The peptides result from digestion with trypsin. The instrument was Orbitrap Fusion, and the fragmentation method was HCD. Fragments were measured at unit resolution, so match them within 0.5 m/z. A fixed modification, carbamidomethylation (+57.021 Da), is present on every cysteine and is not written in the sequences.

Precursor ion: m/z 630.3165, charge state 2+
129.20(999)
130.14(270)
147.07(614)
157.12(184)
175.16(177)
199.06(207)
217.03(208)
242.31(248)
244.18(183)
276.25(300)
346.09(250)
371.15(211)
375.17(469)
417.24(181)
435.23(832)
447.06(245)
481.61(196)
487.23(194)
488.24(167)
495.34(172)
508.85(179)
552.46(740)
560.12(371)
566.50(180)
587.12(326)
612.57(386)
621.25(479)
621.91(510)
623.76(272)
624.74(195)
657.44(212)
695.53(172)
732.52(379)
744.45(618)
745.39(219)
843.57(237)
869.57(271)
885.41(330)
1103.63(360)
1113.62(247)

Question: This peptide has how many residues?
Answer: 11 residues long.

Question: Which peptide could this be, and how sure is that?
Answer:
* GVSFHEIDVEK [secure, 99%]

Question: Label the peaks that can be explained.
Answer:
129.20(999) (a2)
130.14(270) (?)
147.07(614) (y1)
157.12(184) (b2)
175.16(177) (?)
199.06(207) (?)
217.03(208) (?)
242.31(248) (?)
244.18(183) (b3)
276.25(300) (y2)
346.09(250) (?)
371.15(211) (?)
375.17(469) (y3)
417.24(181) (?)
435.23(832) (y7²⁺)
447.06(245) (?)
481.61(196) (?)
487.23(194) (?)
488.24(167) (?)
495.34(172) (?)
508.85(179) (y8²⁺)
552.46(740) (y9²⁺)
560.12(371) (?)
566.50(180) (?)
587.12(326) (?)
612.57(386) (?)
621.25(479) (prec-H2O²⁺)
621.91(510) (?)
623.76(272) (?)
624.74(195) (?)
657.44(212) (b6)
695.53(172) (?)
732.52(379) (y6)
744.45(618) (?)
745.39(219) (?)
843.57(237) (?)
869.57(271) (y7)
885.41(330) (b8)
1103.63(360) (y9)
1113.62(247) (b10)

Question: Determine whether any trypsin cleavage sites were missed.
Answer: No missed sites.

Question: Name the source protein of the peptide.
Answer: Glutaredoxin (Mchl_3601, B7KW64), residues 26 to 36.